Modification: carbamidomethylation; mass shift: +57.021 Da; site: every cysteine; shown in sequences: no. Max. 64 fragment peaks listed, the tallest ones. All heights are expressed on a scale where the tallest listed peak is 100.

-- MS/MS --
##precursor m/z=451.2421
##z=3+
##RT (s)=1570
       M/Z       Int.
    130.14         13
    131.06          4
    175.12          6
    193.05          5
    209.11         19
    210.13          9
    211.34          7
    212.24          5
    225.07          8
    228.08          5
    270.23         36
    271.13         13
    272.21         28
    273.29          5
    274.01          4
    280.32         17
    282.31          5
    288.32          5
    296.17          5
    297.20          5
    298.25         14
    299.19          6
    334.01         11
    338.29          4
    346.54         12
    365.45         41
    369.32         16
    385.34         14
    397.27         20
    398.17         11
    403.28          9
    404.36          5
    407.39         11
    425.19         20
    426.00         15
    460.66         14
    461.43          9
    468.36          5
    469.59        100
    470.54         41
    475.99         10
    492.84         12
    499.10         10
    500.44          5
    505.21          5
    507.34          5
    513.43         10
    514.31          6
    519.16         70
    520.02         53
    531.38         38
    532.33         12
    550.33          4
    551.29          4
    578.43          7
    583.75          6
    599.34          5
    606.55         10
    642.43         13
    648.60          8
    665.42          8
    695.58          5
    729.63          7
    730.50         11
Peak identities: 175.12 is y1 +R, 272.21 is y2 +P, 385.34 is y3 +L, 513.43 is y4 +K, 642.43 is y5 +E, 729.63 is y6 +S, 365.45 is y6^2, 469.59 is y8^2 +AH, 519.16 is y9^2 +V, 298.25 is b2-H2O, 397.27 is b3-H2O, 346.54 is y9^3 or b6-H2O^2
Best match: EWVAHSEKLPR - 0.99
Modified residues: none; Chemical formula: C61H94N18O17; Calculated mass: 1350.7044 Da; Mass error: +0.0 ppm; Bond coverage: 8 of 10; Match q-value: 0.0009; Observed mass: 1350.704 Da

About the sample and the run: This one is from Sus scrofa domesticus. The sample: strain: Pietrain; material: ejaculated spermatozoa; health: mature fertile; fraction: gel band 16; extract: SDS extraction, SDS-PAGE in-gel tryptic digest. The proteins underwent trypsin digestion. Spectra were acquired by CID fragmentation; the instrument was LTQ Orbitrap Velos. The fragment scans are low resolution (about ±0.5 m/z).